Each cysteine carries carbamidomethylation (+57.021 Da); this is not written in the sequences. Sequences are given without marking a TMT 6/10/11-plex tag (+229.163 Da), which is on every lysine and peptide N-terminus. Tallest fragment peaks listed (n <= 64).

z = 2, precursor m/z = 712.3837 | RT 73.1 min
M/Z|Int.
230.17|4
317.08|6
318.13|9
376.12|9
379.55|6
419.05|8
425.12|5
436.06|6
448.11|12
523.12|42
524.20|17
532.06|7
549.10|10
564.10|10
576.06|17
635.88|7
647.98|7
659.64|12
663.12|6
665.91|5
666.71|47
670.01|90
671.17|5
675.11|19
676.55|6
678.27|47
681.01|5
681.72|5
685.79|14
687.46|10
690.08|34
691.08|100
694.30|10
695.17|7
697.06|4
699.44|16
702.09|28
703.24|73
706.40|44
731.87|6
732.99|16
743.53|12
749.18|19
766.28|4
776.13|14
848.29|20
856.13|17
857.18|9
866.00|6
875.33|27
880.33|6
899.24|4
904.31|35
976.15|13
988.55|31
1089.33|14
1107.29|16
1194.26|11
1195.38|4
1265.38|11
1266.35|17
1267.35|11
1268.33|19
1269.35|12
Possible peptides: {"SMQVTVLTCR": 0.99}
Molecular formula: C56[13C]4H107N16[15N]O18S2 | Calculated mass: 1422.7526 Da | From protein: Proteasome assembly chaperone 1 (Psmg1, Q9JK23) | Position in protein: 162-171 | Taxon: Mus musculus | Order not shown by the fragments: C9-R10
What each peak is: y3 = 436.06 | y4 = 549.10 | y5 = 647.98 | y6 = 749.18 | y7 = 848.29 | y8 = 976.15 | y9 = 1107.29 | b1 = 317.08 | b2 = 448.11 | b3 = 576.06 | b4 = 675.11 | b5 = 776.13 | b6 = 875.33 | b7 = 988.55 | b8 = 1089.33 | y3-NH3 = 419.05 | y4-NH3 = 532.06 | precursor-H2O++ = 703.24

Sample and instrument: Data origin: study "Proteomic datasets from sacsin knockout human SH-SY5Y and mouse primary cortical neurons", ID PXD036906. Taxonomy: Mus musculus. The sample was digested using trypsin. Fragmentation: CID. Fragment tolerance: 0.5 m/z.